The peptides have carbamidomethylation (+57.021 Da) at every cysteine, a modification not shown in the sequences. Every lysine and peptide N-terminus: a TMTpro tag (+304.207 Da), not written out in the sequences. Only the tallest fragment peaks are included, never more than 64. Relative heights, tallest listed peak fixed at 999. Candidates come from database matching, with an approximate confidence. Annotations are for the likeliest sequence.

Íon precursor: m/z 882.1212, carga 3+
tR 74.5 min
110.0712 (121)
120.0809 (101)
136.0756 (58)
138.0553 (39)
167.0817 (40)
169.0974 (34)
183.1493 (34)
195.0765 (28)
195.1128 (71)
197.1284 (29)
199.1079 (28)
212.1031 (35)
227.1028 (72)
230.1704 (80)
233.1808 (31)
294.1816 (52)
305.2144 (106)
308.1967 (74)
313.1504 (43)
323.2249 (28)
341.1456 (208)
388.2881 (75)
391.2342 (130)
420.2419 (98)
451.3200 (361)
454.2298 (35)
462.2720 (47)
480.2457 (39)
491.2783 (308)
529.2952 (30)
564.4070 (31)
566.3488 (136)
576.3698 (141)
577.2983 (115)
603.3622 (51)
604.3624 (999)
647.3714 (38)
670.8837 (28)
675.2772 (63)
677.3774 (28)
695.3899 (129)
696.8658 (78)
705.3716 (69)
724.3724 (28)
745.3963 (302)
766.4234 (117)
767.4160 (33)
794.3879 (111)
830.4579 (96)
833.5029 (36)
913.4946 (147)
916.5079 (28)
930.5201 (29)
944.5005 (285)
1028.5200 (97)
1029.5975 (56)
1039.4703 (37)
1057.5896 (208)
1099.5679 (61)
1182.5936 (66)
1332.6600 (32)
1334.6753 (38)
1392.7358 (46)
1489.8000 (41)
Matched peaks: 604.3624 = b3, 451.3200 = y1, 491.2783 = b2, 745.3963 = y11-H3PO4(2+), 944.5005 = b6, 341.1456 = internal PEN, 1057.5896 = b7, 913.4946 = y5, 576.3698 = a3, 566.3488 = y2, 695.3899 = y3, 766.4234 = y4, 794.3879 = y11(2+), 305.2144 = whole tag, 120.0809 = imm F, 420.2419 = b1, 1028.5200 = y6, 830.4579 = b5, 696.8658 = y10-H3PO4(2+), 308.1967 = internal LPP, 227.1028 = internal PE, 195.1128 = internal PP, 1182.5936 = y8-H3PO4, 675.2772 = internal PPLT[Phospho]AD, 1099.5679 = y7, 1392.7358 = y10-H3PO4, 454.2298 = internal IPEN, 199.1079 = internal PE-CO, 677.3774 = y3-H2O, 916.5079 = a6
Interpretation: DAIPENLPPLT[Phospho]ADFAEDK
Confidence: almost certain
Formula: C103[13C]14H185N22[15N]4O40P; Calculated monoisotopic mass: 2643.3330 Da; Precursor error: +3.3 ppm; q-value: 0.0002; Taxon: Bos taurus; Neutral mass: 2643.342 Da; Order taken from the database: P4-E5, P8-T11

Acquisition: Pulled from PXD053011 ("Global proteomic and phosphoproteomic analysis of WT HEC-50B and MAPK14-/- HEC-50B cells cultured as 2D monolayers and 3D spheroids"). Species: Homo sapiens. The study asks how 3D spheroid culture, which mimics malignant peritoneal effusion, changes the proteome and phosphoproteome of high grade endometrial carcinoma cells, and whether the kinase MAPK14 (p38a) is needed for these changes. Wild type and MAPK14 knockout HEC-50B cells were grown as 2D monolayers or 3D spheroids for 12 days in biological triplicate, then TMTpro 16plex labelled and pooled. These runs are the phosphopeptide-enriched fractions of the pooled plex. Conditions of this sample: strain: HEC-50B; material: cells; time: 12 days culture; extract: phosphopeptides (Fe-NTA enrichment); mixed conditions: wild type and MAPK14 knockout, 2D monolayer and 3D spheroid; fraction: 4. Proteins were proteolysed with trypsin. The instrument was Orbitrap Exploris 480, and the fragmentation method was HCD.